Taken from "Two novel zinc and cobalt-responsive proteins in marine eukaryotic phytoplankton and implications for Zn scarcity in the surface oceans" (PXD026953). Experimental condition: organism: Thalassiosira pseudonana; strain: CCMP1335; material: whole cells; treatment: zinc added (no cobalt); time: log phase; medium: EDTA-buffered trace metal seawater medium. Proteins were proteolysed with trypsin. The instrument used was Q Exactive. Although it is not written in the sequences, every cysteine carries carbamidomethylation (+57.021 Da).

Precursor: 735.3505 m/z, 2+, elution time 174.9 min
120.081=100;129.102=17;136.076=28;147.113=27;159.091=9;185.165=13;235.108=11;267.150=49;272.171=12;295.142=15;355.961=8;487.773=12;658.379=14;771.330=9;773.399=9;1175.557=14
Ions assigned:
y_1+ +K	147.113
y_6+	658.379
y_7+ +D	773.399
y_10+ +SWE	1175.557
b_2+ +FF	295.142
y_1-H2O+	129.102
a_2+	267.150
internal-FS	235.108
imm F	120.081
imm W	159.091
Candidates:
  FFSWEDPVDLSK, 90%
Modifications: none
Molecular formula: C70H96N14O21
Error: -0.7 ppm
Protein: methionine adenosyltransferase (AMS1, B8BY55)
Residues: 428-439
Residues the ladder does not order: S3-E5, P7-S11